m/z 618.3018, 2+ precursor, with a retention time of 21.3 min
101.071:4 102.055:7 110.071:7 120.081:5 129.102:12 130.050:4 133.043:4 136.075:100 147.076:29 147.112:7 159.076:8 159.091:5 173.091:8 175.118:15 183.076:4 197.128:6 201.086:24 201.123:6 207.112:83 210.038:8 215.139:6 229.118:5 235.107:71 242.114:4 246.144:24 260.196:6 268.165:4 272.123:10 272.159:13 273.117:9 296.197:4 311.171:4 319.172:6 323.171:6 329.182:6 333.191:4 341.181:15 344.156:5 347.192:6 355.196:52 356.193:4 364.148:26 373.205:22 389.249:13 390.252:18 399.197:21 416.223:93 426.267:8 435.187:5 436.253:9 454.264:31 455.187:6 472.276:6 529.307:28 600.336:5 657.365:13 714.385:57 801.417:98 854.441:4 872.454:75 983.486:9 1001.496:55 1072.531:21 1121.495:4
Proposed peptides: {"YAEASGQIPGSR": 0.99}
PTMs: none; Elemental formula: C52H82N16O19; Calculated mass: 1234.5942 Da; Error: -4.2 ppm; Intensity explained: 74%; Protein match: Plasminogen-like (LOC116303098, A0A6P8ING9); Measured neutral mass: 1234.589 Da; Order taken from the database: G10-S11
Peaks accounted for: 175.118 is y1+, 319.172 is y3+, 416.223 is y4+, 529.307 is y5+, 657.365 is y6+, 714.385 is y7+, 801.417 is y8+, 872.454 is y9+, 1001.496 is y10+, 1072.531 is y11+, 235.107 is b2+, 364.148 is b3+, 435.187 is b4+, 399.197 is y4-NH3+, 854.441 is y9-H2O+, 983.486 is y10-H2O+, 207.112 is a2+, 159.076 is internal AS, 173.091 is internal AE-CO, 183.076 is internal AE-H2O, 201.086 is internal AE, 242.114 is internal PGS, 268.165 is internal IPG, 272.123 is internal AEA, 273.117 is internal SGQ, 344.156 is internal ASGQ, 355.196 is internal IPGS, 101.071 is imm. Q, 102.055 is imm. E, 136.075 is imm. Y

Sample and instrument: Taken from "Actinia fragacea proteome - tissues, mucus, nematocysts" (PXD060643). The sample analysed here came from Actinia fragacea. Recorded for this sample: extract: SDT buffer protein extract, trypsin digest. Peptides were generated by digestion with trypsin. The peptide ions were fragmented by HCD; the mass spectrometer was Q Exactive HF.